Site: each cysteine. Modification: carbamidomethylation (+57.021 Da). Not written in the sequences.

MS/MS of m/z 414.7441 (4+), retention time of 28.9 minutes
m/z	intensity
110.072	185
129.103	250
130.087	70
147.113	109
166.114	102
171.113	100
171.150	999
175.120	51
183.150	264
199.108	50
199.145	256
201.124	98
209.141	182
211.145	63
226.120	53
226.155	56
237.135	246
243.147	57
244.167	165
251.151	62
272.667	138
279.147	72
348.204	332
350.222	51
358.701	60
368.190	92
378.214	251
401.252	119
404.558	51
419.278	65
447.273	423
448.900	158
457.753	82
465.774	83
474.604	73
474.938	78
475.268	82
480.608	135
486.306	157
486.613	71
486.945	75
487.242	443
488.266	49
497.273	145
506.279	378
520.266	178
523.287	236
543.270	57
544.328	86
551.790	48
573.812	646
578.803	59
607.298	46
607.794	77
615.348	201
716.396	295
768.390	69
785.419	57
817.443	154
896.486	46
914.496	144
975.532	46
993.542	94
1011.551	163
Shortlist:
1) VVPIHVPPTTENKPK (99%)
Mods: none
Formula: C76H126N20O21
Monoisotopic mass: 1654.9406 Da
Mass error: +4.0 ppm
Explained intensity: 52%
Cleavages seen: 9 of 14
Protein: Ras-related protein Rab-11A (RAB11A, P62491)
Residues: 195-209
Measured neutral mass: 1654.947 Da
Residues the ladder does not order: P3-V6, N12-K13
Fragment ions:
  171.150 a2
  447.273 int(VPIH)
  506.279 y9²⁺
  348.204 int(PIH)
  716.396 y6
  199.145 b2
  129.103 y1-H2O
  615.348 y5
  110.072 Imm-H
  244.167 y2
  1011.551 y9
  486.306 y4
  817.443 y7
  497.273 y9-H2O²⁺
  914.496 y8
  147.113 y1
  993.542 y9-H2O
  544.328 int(PIHVP)
  457.753 y8²⁺
  486.945 y13³⁺ iso1
  486.613 y13³⁺
  130.087 y1-NH3
  358.701 y6²⁺
  226.155 y2-H2O
  350.222 int(IHV)
  896.486 y8-H2O

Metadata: Sample species: Homo sapiens. Frag. method: HCD.